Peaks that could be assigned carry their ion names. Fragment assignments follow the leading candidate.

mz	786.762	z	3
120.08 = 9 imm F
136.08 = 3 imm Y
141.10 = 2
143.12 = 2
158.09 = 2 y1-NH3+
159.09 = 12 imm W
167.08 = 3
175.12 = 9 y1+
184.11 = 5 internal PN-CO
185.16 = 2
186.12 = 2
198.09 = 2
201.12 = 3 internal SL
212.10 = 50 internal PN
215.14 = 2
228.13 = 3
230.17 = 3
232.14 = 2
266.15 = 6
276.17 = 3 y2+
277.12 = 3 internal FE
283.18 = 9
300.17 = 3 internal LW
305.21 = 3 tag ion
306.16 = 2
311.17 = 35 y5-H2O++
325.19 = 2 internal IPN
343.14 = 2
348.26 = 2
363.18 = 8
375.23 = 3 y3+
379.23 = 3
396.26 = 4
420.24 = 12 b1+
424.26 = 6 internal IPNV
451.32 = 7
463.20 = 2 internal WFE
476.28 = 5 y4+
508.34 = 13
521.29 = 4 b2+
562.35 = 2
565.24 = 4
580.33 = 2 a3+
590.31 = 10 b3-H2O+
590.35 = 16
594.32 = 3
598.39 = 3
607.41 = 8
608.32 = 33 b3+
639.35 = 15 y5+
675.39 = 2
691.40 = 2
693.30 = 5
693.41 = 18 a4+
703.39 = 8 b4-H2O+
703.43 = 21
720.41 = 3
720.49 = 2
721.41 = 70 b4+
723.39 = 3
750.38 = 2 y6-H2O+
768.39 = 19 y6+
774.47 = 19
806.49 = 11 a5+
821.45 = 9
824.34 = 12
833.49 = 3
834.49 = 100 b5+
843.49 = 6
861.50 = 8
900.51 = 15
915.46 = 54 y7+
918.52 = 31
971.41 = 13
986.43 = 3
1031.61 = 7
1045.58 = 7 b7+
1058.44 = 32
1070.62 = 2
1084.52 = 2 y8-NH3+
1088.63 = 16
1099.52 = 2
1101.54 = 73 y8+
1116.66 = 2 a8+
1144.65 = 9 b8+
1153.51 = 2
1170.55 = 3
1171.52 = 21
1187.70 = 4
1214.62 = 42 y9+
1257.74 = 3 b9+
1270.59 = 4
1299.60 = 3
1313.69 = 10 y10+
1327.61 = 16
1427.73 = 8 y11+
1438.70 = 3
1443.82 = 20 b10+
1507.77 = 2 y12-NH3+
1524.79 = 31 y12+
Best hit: (+304.21)-DTSLIPNVLWFEYTVTR
Probability: 0.99
Monoisotopic mass: 2357.2592 Da
Backbone bonds with an ion: 16 of 16
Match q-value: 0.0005
Protein's organism: Rattus norvegicus
Measured neutral mass: 2357.264 Da
Residues the ladder does not order: none

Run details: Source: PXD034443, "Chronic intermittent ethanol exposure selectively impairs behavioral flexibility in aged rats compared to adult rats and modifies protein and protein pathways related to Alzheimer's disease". The sample material stems from Rattus norvegicus. Sample details: material: hippocampus; time: young adult (8 weeks old at start); tmt mix: ethanol gavage and water gavage rats; fraction: 13. Proteins were subjected to digestion with trypsin. The spectra were recorded on Q Exactive HF.